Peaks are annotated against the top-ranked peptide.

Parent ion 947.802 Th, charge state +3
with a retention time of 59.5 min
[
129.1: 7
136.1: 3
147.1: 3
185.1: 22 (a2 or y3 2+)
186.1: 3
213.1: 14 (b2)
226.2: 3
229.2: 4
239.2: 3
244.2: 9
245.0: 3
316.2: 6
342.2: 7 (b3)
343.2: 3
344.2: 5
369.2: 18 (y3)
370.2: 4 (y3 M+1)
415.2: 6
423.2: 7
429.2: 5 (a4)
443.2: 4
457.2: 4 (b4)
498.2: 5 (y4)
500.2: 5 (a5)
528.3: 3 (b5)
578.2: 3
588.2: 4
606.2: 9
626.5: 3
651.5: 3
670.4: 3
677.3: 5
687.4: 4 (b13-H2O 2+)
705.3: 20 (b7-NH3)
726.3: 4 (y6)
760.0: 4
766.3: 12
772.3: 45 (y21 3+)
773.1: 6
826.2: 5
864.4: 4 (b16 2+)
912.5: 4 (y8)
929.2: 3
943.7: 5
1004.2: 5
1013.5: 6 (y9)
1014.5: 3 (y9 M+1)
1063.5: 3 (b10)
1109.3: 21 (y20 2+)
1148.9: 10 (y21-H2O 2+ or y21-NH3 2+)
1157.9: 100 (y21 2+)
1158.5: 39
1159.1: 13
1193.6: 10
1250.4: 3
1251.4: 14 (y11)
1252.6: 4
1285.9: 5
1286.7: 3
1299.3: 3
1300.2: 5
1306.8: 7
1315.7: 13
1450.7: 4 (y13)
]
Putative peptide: IVEDAPPIDLQAEAQHTTGEVEEPPR
Match probability: 99%
Other possibilities: none
Mods: none
Intensity explained: 57%
Backbone bonds with an ion: 14 of 25
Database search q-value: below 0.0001
Observed mass: 2840.384 Da
Order taken from the database: I1-V2, P7-L10, Q11-E13, A14-Q15, G19-E20, V21-E22, P24-R26

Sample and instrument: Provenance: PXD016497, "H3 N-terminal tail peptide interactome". Species of origin: Xenopus laevis. The digesting enzyme was trypsin. The instrument was Orbitrap Fusion, and the fragmentation method was HCD. Fragment masses are of low resolution, good to about 0.5 m/z.